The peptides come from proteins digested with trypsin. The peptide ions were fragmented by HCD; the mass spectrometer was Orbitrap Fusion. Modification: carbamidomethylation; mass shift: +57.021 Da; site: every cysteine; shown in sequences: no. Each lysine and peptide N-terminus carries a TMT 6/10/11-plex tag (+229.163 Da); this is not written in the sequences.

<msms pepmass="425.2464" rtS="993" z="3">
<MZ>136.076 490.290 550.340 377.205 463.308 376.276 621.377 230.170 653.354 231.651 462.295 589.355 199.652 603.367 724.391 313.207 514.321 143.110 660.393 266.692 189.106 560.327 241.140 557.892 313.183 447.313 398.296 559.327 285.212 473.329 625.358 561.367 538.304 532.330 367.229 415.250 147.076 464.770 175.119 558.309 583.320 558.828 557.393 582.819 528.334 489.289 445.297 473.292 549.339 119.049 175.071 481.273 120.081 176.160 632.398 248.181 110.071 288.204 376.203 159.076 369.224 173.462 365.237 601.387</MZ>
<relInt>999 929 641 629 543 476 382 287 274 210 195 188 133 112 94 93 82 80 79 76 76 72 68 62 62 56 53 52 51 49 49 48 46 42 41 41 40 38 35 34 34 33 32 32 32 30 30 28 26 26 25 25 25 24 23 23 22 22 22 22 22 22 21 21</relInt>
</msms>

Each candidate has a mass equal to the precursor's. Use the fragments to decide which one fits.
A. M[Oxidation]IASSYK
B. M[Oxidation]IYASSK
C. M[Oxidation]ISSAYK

B - M[Oxidation]IYASSK. The number of matched b and y ions is 3 for A, 8 for B and 3 for C.

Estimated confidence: very strong
Peaks accounted for: 136.076 is immonium Y | 147.076 is int SS-CO | 159.076 is int AS | 175.071 is int SS | 230.170 is tag ion | 376.276 is y1+ | 377.205 is b1+ | 445.297 is y2-H2O+ | 462.295 is a2+ | 463.308 is y2+ | 490.290 is b2+ | 532.330 is y3-H2O+ | 550.340 is y3+ | 589.355 is b3-CH4SO+ | 603.367 is y4-H2O+ | 621.377 is y4+ | 625.358 is a3+ | 653.354 is b3+ | 660.393 is b4-CH4SO+ | 724.391 is b4+